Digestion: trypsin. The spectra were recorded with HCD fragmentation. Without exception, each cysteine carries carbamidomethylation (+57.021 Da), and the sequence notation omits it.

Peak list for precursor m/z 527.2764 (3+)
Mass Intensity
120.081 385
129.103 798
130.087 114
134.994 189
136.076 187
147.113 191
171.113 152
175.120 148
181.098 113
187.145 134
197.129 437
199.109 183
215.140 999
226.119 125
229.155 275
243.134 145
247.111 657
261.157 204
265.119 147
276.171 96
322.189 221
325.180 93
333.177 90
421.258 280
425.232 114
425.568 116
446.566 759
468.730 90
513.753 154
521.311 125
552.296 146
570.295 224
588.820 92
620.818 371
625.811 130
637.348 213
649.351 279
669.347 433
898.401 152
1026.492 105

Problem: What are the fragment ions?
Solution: 147.113 is y1; 261.157 is y2; 521.311 is y4; 898.401 is y7; 1026.492 is y8; 513.753 is y8^2; 570.295 is y9^2; 620.818 is y10^2; 669.347 is y11^2; 446.566 is y11^3; 243.134 is b2; 129.103 is y1-H2O; 130.087 is y1-NH3; 588.820 is y10-CH4SO^2; 637.348 is y11-CH4SO^2; 215.140 is a2; 120.081 is immonium F

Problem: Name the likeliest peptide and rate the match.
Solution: ELPTLKDM(+15.99)DFLNK, probability 0.99